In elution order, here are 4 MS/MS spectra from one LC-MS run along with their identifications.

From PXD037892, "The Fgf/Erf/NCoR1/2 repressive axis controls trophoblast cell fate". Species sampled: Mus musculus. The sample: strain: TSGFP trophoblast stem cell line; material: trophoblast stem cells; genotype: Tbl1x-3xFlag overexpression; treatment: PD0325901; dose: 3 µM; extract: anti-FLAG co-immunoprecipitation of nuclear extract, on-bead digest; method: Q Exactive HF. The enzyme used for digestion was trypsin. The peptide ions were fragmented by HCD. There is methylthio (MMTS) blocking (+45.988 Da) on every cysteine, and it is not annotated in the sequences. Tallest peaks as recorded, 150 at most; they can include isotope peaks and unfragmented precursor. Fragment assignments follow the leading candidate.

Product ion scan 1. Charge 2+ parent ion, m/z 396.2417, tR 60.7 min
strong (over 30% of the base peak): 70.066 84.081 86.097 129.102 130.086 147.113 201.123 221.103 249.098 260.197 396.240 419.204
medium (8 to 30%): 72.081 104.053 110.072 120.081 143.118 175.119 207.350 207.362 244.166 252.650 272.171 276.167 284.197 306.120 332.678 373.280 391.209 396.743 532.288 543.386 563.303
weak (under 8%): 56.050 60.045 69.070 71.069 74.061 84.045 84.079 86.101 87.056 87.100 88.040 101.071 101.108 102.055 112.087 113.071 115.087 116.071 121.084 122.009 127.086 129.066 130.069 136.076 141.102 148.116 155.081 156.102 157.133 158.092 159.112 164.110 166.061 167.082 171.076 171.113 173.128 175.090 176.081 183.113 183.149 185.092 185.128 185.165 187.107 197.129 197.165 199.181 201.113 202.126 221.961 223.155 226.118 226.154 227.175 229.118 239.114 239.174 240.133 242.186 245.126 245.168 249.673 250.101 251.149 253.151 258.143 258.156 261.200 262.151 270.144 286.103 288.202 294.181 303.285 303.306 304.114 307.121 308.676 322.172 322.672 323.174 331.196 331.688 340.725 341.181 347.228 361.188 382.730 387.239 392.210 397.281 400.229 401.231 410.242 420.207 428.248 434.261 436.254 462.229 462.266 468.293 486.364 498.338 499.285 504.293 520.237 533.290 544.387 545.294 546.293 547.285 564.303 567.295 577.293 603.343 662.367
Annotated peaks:
86.097	L/I immonium
147.113	y1
129.102	y1-H2O
419.204	b4
396.240	p 2+
84.081	K-NH3 immonium
130.086	y1-NH3
249.098	b2
260.197	y2
221.103	a2
391.209	a4
110.072	H immonium
306.120	b3
532.288	b5
396.743	p 2+ isotope
543.386	y5
373.280	y3
143.118	int. GI-CO
284.197	int. GII
504.293	a5
420.207	b4 isotope
84.045	a1
387.239	p-H2O 2+
87.100	L/I immonium isotope
171.113	int. GI
340.725	y6 2+
242.186	y2-H2O
544.387	y5 isotope
148.116	y1 isotope
101.108	K immonium
199.181	int. II-CO
101.071	Q immonium
227.175	int. II
533.290	b5 isotope
250.101	b2 isotope
486.364	y4
307.121	b3 isotope
392.210	a4 isotope
261.200	y2 isotope
397.281	int. GIIL
Top candidate: (pyro)-QHGIILK - high, 99%
Bonds covered: 6 of 6

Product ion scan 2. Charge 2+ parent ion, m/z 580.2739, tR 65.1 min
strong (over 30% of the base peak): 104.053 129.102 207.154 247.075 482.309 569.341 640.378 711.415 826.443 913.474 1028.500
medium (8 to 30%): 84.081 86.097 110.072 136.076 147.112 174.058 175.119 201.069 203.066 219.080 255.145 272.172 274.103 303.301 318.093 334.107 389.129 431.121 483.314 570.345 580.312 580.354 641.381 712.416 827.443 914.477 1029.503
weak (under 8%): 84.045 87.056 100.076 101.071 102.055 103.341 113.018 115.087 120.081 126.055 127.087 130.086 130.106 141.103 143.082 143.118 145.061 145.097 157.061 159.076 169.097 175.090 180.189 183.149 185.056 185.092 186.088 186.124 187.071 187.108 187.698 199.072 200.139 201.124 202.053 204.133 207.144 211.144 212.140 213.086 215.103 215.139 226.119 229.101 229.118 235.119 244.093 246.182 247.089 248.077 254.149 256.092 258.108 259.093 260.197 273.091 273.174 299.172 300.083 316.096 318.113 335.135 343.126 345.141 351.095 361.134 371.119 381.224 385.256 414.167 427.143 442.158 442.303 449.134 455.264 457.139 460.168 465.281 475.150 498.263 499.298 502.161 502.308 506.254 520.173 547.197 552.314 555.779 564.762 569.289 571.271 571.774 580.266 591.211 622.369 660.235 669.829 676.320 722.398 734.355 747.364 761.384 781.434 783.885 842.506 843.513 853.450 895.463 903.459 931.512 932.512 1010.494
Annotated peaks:
640.378	y6
569.341	y5
913.474	y9
482.309	y4
711.415	y7
104.053	M immonium
247.075	b2
1028.500	y10
826.443	y8
219.080	a2
272.172	y2
914.477	y9 isotope
86.097	L/I immonium
641.381	y6 isotope
570.345	y5 isotope
389.129	int. DSDA
274.103	int. SDA
255.145	y2-NH3
712.416	y7 isotope
483.314	y4 isotope
334.107	b3
203.066	int. DS
1029.503	y10 isotope
175.119	y1
827.443	y8 isotope
318.093	int. DSD
431.121	b4-H2O
520.173	b5
449.134	b4
256.092	int. SDA-H2O
316.096	b3-H2O
258.108	int. DAA
300.083	int. DSD-H2O
185.092	int. SP
1010.494	y10-H2O
345.141	int. SDAA
622.369	y6-H2O
895.463	y9-H2O
143.082	int. AA
465.281	y4-NH3
571.271	p-H2O 2+
187.071	int. DA
211.144	int. PL
183.149	int. PL-CO
502.161	b5-H2O
385.256	y3
273.174	y2 isotope
660.235	b7-H2O
591.211	b6
185.056	int. DS-H2O
159.076	int. AS
115.087	int. AA-CO
552.314	y5-NH3
571.774	p-H2O 2+ isotope
248.077	b2 isotope
Top candidate: MDSDAASPLPR - high, 99%
Bonds covered: 10 of 10 | Protein: Pleckstrin homology-like domain family B member 1 (Phldb1, Q6PDH0) | Position in protein: 970-980

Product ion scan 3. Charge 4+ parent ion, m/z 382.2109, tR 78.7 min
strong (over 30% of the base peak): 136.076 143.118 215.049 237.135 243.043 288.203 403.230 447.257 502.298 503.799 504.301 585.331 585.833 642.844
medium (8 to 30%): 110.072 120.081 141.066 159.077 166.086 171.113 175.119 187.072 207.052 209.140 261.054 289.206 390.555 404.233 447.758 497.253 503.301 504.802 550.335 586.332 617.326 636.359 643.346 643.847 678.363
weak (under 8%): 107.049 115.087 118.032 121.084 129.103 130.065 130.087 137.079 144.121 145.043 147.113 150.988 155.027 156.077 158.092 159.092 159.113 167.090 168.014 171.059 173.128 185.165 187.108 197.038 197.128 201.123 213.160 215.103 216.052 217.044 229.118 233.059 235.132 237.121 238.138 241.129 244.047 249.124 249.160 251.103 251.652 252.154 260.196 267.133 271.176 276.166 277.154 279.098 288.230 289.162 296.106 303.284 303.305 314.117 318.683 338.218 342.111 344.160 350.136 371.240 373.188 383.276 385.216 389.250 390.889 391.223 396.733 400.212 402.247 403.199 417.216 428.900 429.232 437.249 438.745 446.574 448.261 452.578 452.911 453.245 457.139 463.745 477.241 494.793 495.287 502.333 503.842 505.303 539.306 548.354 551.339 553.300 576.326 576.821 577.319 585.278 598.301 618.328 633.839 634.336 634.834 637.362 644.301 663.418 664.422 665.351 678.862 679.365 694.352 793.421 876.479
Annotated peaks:
143.118	a2
503.799	y9 2+
585.331	y10 2+
447.257	y8 2+
136.076	Y immonium
642.844	y11 2+
585.833	y10 2+ isotope
504.301	int. RPHL
643.346	y11 2+ isotope
175.119	y1
447.758	y8 2+ isotope
171.113	b2
678.363	y12 2+
586.332	y10 2+ 2nd isotope
636.359	y6
159.077	int. AD-CO
110.072	H immonium
187.072	int. AD
390.555	y10 3+
643.847	y11 2+ 2nd isotope
251.103	int. DY-CO
289.162	y3
402.247	y4
678.862	y12 2+ isotope
350.136	int. ADY
390.889	y10 3+ isotope
249.160	int. YL-CO
448.261	y8 2+ 2nd isotope
144.121	a2 isotope
396.733	y7 2+
576.821	y10-NH3 2+
452.578	y12 3+
637.362	y6 isotope
137.079	Y immonium isotope
452.911	y12 3+ isotope
318.683	y6 2+
634.336	y11-NH3 2+
438.745	y8-NH3 2+
158.092	y1-NH3
428.900	y11 3+
495.287	y9-NH3 2+
577.319	y10-NH3 2+ isotope
279.098	int. DY
385.216	y4-NH3
453.245	y12 3+ 2nd isotope
576.326	y10-H2O 2+
633.839	y11-H2O 2+
679.365	y12 2+ 2nd isotope
634.834	y11-NH3 2+ isotope
876.479	y8-NH3
505.303	int. RPHL isotope
277.154	int. YL
494.793	y9-H2O 2+
391.223	int. RPH
371.240	int. LTR
539.306	y5
Top candidate: AVADYLTRPHLGGR - high, 99%
Bonds covered: 11 of 13 | Protein: Transcription factor AP-2 gamma (Tfap2c, Q61312) | Position in protein: 328-341

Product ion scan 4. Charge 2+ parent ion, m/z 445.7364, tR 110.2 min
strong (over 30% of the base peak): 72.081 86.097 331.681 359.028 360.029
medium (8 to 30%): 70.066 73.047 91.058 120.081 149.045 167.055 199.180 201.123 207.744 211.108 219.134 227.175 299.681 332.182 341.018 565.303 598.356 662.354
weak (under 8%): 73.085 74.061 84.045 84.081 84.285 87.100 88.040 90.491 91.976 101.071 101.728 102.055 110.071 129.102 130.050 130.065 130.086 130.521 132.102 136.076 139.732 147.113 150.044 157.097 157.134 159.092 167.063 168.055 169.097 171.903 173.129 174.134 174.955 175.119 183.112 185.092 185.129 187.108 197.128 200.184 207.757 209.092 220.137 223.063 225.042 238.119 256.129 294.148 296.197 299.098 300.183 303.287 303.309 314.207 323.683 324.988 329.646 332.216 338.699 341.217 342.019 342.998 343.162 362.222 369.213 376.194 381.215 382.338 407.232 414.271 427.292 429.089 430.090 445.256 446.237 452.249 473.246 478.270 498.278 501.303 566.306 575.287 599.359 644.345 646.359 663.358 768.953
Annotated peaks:
72.081	V immonium
331.681	y6 2+
86.097	L/I immonium
70.066	P immonium
662.354	y6
211.108	b2-H2O
598.356	y6-CH4SO
332.182	y6 2+ isotope
201.123	a2
299.681	y6-CH4SO 2+
565.303	y5
129.102	y1-H2O
294.148	y2
147.113	y1
369.213	int. PSAL
84.081	K-NH3 immonium
102.055	a1
663.358	y6 isotope
478.270	y4
501.303	y5-CH4SO
599.359	y6-CH4SO isotope
130.086	y1-NH3
566.306	y5 isotope
256.129	int. PSA
407.232	y3
73.085	V immonium isotope
381.215	y7 2+
414.271	y4-CH4SO
300.183	y6-CH4SO 2+ isotope
87.100	L/I immonium isotope
644.345	y6-H2O
238.119	int. PSA-H2O
130.050	b1
Top candidate: (ac)-SVPSALM(ox)K - high, 99%
Bonds covered: 7 of 7 | Protein: Microfibrillar-associated protein 1A (Mfap1a, C0HKD8) | Position in protein: 2-9